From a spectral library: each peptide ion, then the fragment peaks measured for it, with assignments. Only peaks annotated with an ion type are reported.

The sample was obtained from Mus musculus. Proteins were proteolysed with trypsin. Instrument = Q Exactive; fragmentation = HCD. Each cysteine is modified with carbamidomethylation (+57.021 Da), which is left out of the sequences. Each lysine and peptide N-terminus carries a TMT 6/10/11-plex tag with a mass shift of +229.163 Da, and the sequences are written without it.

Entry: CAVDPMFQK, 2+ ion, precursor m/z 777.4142
[120.081]=127 (Imm-F)
[230.170]=1000 (cleaved tag)
[362.205]=67 (a(1))
[376.275]=324 (y(1))
[390.200]=151 (b(1))
[433.242]=58 (a(2))
[461.237]=132 (b(2))
[504.335]=72 (y(2))
[560.305]=76 (b(3))
[651.401]=68 (y(3))
[675.332]=397 (b(4))
[879.494]=368 (y(5))
Est. probability: 99%

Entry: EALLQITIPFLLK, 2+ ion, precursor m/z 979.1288
[120.081]=150 (Imm-F)
[230.170]=1000 (cleaved tag)
[242.149]=88 (LQ internal)
[245.128]=128 (PF internal)
[331.217]=125 (a(1))
[358.211]=156 (IPF internal)
[359.213]=361 (b(1))
[376.275]=818 (y(1))
[402.255]=137 (a(2))
[430.249]=649 (b(2))
[489.359]=312 (y(2))
[515.339]=125 (a(3))
[543.333]=741 (b(3))
[602.442]=185 (y(3))
[656.417]=576 (b(4))
[784.475]=468 (b(5))
[846.563]=744 (y(5))
[897.558]=180 (b(6))
[998.606]=223 (b(7))
[1060.694]=108 (y(7))
[1093.681]=101 (b(8)-H2O)
[1094.682]=107 (b(8)-H2O iso1)
Est. probability: 99%

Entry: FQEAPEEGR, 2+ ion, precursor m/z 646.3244
[112.087]=113 (Imm-R-NH3)
[158.092]=211 (y(1)-NH3)
[175.119]=436 (y(1))
[230.170]=1000 (cleaved tag)
[232.140]=438 (y(2))
[349.242]=104 (a(1))
[361.183]=191 (y(3))
[377.239]=139 (b(1))
[505.291]=132 (b(2))
[570.251]=108 (y(5)-NH3)
[587.277]=119 (y(5))
[606.341]=132 (a(3))
[634.339]=321 (b(3))
[658.317]=144 (y(6))
[705.375]=296 (b(4))
[915.415]=100 (y(8))
[931.468]=103 (b(6))
Est. probability: 99%